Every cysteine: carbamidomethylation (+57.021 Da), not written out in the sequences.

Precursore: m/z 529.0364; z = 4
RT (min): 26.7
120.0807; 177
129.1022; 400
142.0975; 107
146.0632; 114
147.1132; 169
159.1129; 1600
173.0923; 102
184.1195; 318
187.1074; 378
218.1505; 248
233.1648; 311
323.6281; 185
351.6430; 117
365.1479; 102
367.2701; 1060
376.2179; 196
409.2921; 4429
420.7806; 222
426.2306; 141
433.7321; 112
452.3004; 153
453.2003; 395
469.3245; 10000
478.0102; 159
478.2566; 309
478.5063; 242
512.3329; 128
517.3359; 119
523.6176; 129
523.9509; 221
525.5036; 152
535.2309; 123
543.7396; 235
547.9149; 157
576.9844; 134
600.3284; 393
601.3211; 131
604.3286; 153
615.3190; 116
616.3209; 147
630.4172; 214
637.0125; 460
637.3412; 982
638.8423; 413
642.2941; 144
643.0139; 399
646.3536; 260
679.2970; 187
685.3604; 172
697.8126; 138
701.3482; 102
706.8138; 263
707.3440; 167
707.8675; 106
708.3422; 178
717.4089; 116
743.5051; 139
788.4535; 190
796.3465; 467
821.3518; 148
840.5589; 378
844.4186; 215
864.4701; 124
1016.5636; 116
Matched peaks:
mz,ion
159.11,a2
638.84,y11^2
129.10,y1-18
643.01,y17^3
600.33,y16^3
187.11,b2
218.15,y2
788.45,y7
147.11,y1
604.33,y5
426.23,y11^3
864.47,y15^2
717.41,y6
1016.56,y9
Top candidate: SVQASVKHPYEVAIKEEAK
Estimated confidence: high
Alternatives: none
PTMs: none
Elemental formula: C94H153N25O30
Mass error: -2.4 ppm
Explained intensity: 16%
Cleavages seen: 10 of 18
Protein: Peroxisomal bifunctional enzyme (Ehhadh, Q9DBM2)
Protein positions: 234-252
Species: Mus musculus
Observed mass: 2112.116 Da
Residues whose order the peaks leave open: S1-V2, S5-H8, P9-Y10, E11-V12, K15-E17

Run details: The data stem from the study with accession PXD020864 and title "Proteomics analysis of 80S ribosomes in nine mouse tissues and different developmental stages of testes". The material is from Mus musculus. Recorded for this sample: material: kidney; time: adult; extract: 80S ribosome (monosome) proteins. Enzyme: trypsin. Recorded with HCD fragmentation (instrument: Orbitrap Fusion Lumos).